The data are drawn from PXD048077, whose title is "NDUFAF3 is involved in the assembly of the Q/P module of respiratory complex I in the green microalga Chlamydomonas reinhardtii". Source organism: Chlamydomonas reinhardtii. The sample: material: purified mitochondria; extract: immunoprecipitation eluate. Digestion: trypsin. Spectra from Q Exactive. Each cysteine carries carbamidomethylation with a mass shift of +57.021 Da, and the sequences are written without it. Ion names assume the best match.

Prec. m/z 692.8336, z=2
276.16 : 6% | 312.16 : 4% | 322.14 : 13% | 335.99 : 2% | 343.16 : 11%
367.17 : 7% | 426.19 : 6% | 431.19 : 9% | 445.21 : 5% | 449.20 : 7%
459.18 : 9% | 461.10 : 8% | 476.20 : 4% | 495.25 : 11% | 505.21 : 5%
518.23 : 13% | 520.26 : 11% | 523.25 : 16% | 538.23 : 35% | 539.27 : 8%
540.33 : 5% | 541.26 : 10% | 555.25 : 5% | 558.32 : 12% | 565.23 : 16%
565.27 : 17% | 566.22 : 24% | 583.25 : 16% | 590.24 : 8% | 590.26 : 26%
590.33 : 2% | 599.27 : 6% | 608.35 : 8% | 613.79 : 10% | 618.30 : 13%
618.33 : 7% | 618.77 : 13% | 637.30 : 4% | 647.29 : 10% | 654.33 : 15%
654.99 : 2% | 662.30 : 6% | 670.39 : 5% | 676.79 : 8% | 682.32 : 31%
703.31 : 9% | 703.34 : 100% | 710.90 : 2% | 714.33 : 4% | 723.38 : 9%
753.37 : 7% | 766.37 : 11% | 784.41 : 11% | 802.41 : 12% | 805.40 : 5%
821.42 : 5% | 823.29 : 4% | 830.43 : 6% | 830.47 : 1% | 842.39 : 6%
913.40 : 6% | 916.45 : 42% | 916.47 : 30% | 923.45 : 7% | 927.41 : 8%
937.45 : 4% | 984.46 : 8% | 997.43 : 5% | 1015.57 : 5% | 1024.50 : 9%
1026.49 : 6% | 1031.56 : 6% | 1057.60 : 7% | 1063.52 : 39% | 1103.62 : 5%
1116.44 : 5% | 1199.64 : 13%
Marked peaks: y4+ = 476.20 | y5+ = 590.26 | y6+ = 703.34 | y7+ = 802.41 | y8+ = 916.45 | y9+ = 1063.52 | y10++ = 613.79 | b3+ = 322.14 | b5+ = 583.25 | b6+ = 682.32 | y4-NH3+ = 459.18 | y6-H2O++ = 343.16 | y7-H2O+ = 784.41 | y9-H2O++ = 523.25 | b5-NH3+ = 566.22 | a6+ = 654.33
Best candidate: TGYFNVLNDEGR
Confidence in the match: firm
Close rivals: none found
Modifications: none
Mass error: +7.8 ppm
Intensity explained: 44%
Cleavages seen: 7 of 11
From protein: NADH dehydrogenase [ubiquinone] 1 alpha subcomplex assembly factor 3 (CHLRE_12g496800v5, A0A2K3D3H9)
Protein's organism: Chlamydomonas reinhardtii
Measured neutral mass: 1383.653 Da
Peptide ends: one end was not made by the enzyme
Order not shown by the fragments: T1-G2, D9-R12